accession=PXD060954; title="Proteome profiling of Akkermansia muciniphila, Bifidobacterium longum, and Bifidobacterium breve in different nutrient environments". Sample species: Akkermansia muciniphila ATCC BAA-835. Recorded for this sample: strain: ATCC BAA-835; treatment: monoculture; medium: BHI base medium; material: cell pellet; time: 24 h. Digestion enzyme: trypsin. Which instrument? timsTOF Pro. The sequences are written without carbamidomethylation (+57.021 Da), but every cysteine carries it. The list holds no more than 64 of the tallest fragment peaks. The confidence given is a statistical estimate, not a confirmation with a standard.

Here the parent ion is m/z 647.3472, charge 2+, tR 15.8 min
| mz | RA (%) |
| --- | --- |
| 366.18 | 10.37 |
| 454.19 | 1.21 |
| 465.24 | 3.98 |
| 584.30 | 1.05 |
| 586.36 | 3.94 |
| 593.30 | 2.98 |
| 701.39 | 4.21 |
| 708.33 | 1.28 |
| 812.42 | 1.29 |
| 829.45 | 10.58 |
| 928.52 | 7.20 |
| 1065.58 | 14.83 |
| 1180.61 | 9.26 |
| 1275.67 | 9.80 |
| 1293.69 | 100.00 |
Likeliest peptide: IDHVQDGVALAR (confidence 99%)
Modified residues: none
Molecular formula: C55H92N18O18
Error: -3.0 ppm
Observed mass: 1292.680 Da
Identified fragments: 366.18 is b3; 465.24 is b4; 586.36 is y6; 593.30 is b5; 701.39 is y7; 708.33 is b6; 812.42 is y8-NH3; 829.45 is y8; 928.52 is y9; 1065.58 is y10; 1180.61 is y11; 1293.69 is precursor